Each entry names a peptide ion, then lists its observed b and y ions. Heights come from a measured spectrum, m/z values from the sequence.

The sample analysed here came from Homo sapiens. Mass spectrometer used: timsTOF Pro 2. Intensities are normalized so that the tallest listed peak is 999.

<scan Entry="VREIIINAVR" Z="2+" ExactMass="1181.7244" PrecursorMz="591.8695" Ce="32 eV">
<mzs>274.187 345.224 385.219 459.267 498.303 572.352 611.388 685.436 724.472 798.520 838.515 909.552 927.562 1008.620</mzs>
<intensities>719 819 929 90 689 380 849 589 999 969 220 529 639 699</intensities>
<ion>"y2" "y3" "b3" "y4" "b4" "y5" "b5" "y6" "b6" "y7" "b7" "b8" "y8" "b9"</ion>
</scan>

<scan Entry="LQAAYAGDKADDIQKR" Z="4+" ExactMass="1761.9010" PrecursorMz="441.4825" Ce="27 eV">
<mzs>242.150 303.214 313.187 330.195 384.224 387.709 423.227 431.272 487.275 544.357 544.788 547.287 573.299 608.818 659.383 690.349 725.868 761.386 774.410 845.448 973.543 1088.569 1145.591 1216.628</mzs>
<intensities>98 258 168 195 182 182 45 258 217 473 184 102 907 825 301 162 180 240 999 557 291 131 104 125</intensities>
<ion>"b2" "y2" "b3" "y5 2+" "b4" "y6 2+" "y7 2+" "y3" "y8 2+" "y4" "y9 2+" "b5" "y10 2+" "y11 2+" "y5" "y12 2+" "y13 2+" "y14 2+" "y6" "y7" "y8" "y9" "y10" "y11"</ion>
</scan>

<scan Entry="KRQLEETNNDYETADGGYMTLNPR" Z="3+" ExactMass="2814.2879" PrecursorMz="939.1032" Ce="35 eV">
<mzs>272.172 386.215 499.299 526.346 557.286 597.782 600.346 614.799 648.306 696.331 731.387 760.852 784.431 794.359 811.376 846.895 894.450 904.408 932.919 951.472 961.430 999.522 1008.493 1042.961 1123.520 1159.005 1194.557 1228.592 1272.569 1295.605 1424.647</mzs>
<intensities>500 725 323 450 989 705 999 705 215 558 450 979 382 920 872 852 118 401 529 323 696 333 607 578 304 568 431 235 441 725 215</intensities>
<ion>"y2" "y3" "y4" "b4" "b9 2+" "y11 2+" "y5" "b10 2+" "y12 2+" "b11 2+" "y6" "b12 2+" "b6" "y14 2+" "b13 2+" "b14 2+" "y7" "b15 2+" "b16 2+" "y8" "b17 2+" "b8" "y9" "b18 2+" "y10" "b20 2+" "y11" "b10" "b22 2+" "y12" "y13"</ion>
</scan>

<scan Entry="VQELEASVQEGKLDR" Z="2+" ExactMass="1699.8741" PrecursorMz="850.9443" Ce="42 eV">
<mzs>357.177 470.261 531.325 588.346 599.304 670.341 717.389 757.373 845.448 944.516 984.500 1031.548 1102.585 1113.542 1231.628 1344.712 1473.754</mzs>
<intensities>999 662 873 852 263 610 526 526 526 210 252 589 673 694 294 494 242</intensities>
<ion>"b3" "b4" "y4" "y5" "b5" "b6" "y6" "b7" "y7" "y8" "b9" "y9" "y10" "b10" "y11" "y12" "y13"</ion>
</scan>

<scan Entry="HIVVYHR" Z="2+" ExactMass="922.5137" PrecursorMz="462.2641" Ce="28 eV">
<mzs>251.150 312.178 475.241 574.310 673.378 786.462</mzs>
<intensities>441 351 999 783 450 738</intensities>
<ion>"b2" "y2" "y3" "y4" "y5" "y6"</ion>
</scan>